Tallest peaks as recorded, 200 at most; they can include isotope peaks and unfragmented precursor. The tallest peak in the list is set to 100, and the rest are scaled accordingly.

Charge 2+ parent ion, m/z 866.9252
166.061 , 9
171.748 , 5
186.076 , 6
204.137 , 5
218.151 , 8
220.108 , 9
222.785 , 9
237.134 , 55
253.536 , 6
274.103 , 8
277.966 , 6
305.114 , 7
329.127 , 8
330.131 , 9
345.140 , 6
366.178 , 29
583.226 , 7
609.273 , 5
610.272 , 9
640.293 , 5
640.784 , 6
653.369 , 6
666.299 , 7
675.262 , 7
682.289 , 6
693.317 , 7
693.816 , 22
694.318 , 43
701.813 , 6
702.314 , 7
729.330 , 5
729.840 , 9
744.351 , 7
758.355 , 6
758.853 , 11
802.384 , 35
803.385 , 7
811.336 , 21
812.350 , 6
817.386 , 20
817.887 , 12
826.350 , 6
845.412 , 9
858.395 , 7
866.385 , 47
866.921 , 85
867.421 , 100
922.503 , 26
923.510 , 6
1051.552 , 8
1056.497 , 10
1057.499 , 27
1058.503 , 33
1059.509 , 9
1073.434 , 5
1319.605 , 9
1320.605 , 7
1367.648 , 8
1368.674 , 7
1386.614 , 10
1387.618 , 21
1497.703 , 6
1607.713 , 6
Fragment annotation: 218.15 is y2, 653.37 is y6, 922.50 is y9, 1051.55 is y10, 1367.65 is y13, 817.39 is y15++, 237.13 is b2, 366.18 is b3, 583.23 is b5, 682.29 is b6, 811.34 is b7, 609.27 is b11++, 666.30 is b12++, 701.81 is b13++, 758.36 is b14++, 1497.70 is b14-H2O, 858.40 is parent-NH3++, 866.92 is parent++, 702.31 is b13++ isotope, 817.89 is y15++ isotope, 867.42 is parent++ isotope, 923.51 is y9 isotope
Peptide: VHEGC[+57.0215]VEPATHNALAK
Match probability: 99%
Calculated monoisotopic mass: 1731.8363 Da
Mass error: -0.2 ppm
Intensity explained: 48%
Cleavages seen: 11 of 15
From protein: Clathrin heavy chain (PSYICH_LOCUS11920, A0A9P0GDL2)
Protein positions: 873-888
Species: Psylliodes chrysocephalus
Neutral mass: 1731.836 Da
Order not fixed by the main ion series: G4-C5, P8-T10, A15-K16

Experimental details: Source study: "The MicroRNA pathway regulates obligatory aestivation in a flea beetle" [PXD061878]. Material from Psylliodes chrysocephalus was analysed. Sample conditions: material: whole body, adult females (pool of 4). Digest: trypsin. Precursors were fragmented using HCD; instrument: Q Exactive.